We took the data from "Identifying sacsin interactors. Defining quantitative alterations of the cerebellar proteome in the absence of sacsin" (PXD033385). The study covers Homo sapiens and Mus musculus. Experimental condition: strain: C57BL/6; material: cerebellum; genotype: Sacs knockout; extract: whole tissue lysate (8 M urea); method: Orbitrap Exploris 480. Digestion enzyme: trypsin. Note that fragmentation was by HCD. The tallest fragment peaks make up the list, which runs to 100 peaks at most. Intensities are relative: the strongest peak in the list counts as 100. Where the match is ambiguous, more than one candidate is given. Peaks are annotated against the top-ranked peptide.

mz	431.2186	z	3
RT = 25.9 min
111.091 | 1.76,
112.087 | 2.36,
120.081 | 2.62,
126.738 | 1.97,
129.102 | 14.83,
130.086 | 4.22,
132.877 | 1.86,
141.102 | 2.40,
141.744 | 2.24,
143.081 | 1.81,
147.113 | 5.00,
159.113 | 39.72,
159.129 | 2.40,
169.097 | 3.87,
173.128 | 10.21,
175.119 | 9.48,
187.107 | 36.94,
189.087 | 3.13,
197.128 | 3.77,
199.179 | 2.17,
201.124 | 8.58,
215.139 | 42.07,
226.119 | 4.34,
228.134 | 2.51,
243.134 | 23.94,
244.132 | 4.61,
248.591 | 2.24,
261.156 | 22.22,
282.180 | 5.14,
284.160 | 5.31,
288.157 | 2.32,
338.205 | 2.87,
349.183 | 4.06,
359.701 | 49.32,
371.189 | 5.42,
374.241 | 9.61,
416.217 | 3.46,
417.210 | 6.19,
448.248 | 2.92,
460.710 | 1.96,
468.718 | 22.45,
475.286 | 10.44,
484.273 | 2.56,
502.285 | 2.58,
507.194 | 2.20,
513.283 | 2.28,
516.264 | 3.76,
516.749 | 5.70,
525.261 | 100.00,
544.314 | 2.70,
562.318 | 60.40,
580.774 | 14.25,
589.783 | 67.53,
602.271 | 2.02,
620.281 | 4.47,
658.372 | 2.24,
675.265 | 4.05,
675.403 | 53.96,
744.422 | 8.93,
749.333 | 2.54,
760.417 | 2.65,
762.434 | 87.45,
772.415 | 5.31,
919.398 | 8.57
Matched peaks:
175.12  y1
349.18  y3
448.25  y4
359.70  y6++
417.21  y7++
468.72  y8++
525.26  y9++
589.78  y10++
243.13  b2
919.40  y8-NH3
516.75  y9-NH3++
580.77  y10-H2O++
338.21  b3-H2O
215.14  a2
159.11  int VS-CO
169.10  int VS-H2O
187.11  int VS
112.09  imm R-NH3
Candidates, best first:
- LELCDNRVSSR: 99%
Modified residues: none
Formula: C51H90N18O19S
Precursor mass error: -0.8 ppm
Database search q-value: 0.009
Neutral mass: 1290.634 Da
Residues whose order the peaks leave open: N6-R7